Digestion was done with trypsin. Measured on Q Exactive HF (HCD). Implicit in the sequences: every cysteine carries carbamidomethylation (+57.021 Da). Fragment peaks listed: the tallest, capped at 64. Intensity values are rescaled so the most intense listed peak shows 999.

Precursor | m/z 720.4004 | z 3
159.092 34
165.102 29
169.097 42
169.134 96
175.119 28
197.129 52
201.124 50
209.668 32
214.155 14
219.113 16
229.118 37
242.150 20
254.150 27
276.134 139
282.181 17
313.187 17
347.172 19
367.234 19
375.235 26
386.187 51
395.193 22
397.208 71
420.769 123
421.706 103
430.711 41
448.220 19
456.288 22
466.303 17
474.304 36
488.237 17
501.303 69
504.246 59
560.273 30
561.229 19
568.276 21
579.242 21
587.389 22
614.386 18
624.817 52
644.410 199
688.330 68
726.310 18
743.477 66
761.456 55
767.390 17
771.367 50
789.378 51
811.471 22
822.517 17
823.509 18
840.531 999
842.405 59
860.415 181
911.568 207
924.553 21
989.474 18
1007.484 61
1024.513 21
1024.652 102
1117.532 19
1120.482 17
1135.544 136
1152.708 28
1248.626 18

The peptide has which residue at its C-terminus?
The residue is arginine (R).

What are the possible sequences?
{"PAIDYQTAFQLAPVGLVLSR": "almost certain, 99%"}

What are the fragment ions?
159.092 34 none
165.102 29 none
169.097 42 b2
169.134 96 int(PV-CO)
175.119 28 y1
197.129 52 int(PV)
201.124 50 int(LS)
209.668 32 none
214.155 14 int(QL-CO)
219.113 16 int(AF)
229.118 37 int(ID)
242.150 20 int(QL)
254.150 27 int(PVG)
276.134 139 int(FQ)
282.181 17 b3
313.187 17 int(QLA)
347.172 19 int(AFQ)
367.234 19 int(PVGL)
375.235 26 y3
386.187 51 none
395.193 22 none
397.208 71 b4
420.769 123 y8^2+
421.706 103 none
430.711 41 none
448.220 19 int(QTAF)
456.288 22 y9^2+
466.303 17 int(PVGLV)
474.304 36 y4
488.237 17 none
501.303 69 none
504.246 59 none
560.273 30 b5
561.229 19 none
568.276 21 none
579.242 21 none
587.389 22 y5
614.386 18 none
624.817 52 none
644.410 199 y6
688.330 68 b6
726.310 18 none
743.477 66 y7
761.456 55 none
767.390 17 none
771.367 50 b7-H2O
789.378 51 b7
811.471 22 none
822.517 17 y8-H2O
823.509 18 y8-NH3
840.531 999 y8
842.405 59 b8-H2O
860.415 181 b8
911.568 207 y9
924.553 21 none
989.474 18 b9-H2O
1007.484 61 b9
1024.513 21 none
1024.652 102 y10
1117.532 19 b10-H2O
1120.482 17 none
1135.544 136 b10
1152.708 28 y11
1248.626 18 b11

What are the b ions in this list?
b2, b3, b4, b5, b6, b7, b8, b9, b10 and b11.

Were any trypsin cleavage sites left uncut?
No.